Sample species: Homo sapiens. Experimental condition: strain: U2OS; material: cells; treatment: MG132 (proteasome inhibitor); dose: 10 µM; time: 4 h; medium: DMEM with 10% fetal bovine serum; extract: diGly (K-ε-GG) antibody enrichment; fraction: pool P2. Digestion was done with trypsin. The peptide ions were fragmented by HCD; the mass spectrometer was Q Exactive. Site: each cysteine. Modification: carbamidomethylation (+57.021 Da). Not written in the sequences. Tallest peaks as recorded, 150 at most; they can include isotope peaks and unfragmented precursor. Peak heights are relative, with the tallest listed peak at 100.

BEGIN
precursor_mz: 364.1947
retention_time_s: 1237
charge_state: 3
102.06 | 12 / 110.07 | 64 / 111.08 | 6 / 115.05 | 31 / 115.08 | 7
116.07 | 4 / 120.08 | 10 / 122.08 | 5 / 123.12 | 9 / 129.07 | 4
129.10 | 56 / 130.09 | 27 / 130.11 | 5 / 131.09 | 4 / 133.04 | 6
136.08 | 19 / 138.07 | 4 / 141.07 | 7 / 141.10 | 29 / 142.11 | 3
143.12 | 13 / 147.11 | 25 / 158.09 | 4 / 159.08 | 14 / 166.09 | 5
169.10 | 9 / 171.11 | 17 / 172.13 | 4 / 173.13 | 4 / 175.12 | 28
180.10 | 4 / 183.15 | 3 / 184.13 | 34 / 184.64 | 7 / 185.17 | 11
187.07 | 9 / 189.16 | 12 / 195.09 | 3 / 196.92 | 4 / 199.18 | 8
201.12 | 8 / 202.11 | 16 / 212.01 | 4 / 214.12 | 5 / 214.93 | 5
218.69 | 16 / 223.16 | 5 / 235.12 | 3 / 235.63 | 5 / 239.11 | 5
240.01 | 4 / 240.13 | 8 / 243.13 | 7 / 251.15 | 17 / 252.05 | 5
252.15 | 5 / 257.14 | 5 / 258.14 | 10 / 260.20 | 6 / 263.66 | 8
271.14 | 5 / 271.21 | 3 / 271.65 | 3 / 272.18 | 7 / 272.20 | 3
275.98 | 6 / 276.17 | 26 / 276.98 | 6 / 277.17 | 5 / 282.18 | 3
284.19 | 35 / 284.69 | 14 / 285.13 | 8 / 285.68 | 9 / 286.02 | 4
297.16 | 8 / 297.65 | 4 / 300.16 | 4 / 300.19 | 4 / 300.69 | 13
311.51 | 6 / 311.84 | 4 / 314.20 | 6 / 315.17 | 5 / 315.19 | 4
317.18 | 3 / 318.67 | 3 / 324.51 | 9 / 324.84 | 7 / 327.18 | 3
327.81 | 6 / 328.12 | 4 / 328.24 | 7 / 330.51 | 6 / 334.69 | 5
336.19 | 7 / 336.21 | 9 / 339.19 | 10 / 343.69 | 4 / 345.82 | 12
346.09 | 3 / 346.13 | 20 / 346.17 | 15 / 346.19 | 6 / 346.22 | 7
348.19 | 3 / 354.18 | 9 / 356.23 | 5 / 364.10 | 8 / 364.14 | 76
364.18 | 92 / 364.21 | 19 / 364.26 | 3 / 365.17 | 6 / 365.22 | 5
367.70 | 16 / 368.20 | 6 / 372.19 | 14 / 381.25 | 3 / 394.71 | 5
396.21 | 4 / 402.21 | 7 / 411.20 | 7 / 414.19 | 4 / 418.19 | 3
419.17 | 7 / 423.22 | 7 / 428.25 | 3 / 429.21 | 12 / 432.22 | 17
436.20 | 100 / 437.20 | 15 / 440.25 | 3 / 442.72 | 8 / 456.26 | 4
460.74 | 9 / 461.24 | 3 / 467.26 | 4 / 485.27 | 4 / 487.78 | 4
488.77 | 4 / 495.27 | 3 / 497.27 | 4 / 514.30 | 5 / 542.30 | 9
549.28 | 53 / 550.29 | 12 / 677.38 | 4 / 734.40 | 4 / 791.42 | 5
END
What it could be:
* LGEK[+114.0429]ICTR, probability 99%
Modifications: a diglycine remnant of ubiquitin on K4
Calculated mass: 1089.5601 Da
Error: +2.0 ppm
Protein: Autophagy-related protein 13 (ATG13, O75143)
Labelled peaks: 175.12 (y(1)), 276.17 (y(2)), 436.20 (y(3)), 549.28 (y(4)), 791.42 (y(5)), 396.21 (y(5)++), 460.74 (y(6)++), 171.11 (b(2)), 300.16 (b(3)), 542.30 (b(4)), 271.65 (b(4)++), 158.09 (y(1)-NH3), 418.19 (y(3)-H2O), 419.17 (y(3)-NH3), 143.12 (a(2)), 514.30 (a(4)), 411.20 (internal GEK[+114.0429]-H2O), 429.21 (internal GEK[+114.0429]), 467.26 (internal EK[+114.0429]I-H2O), 485.27 (internal EK[+114.0429]I), 102.06 (imm. E), 133.04 (imm. C(cam)), 277.17 (y(2) isotope), 437.20 (y(3) isotope), 461.24 (y(6)++ isotope), 550.29 (y(4) isotope)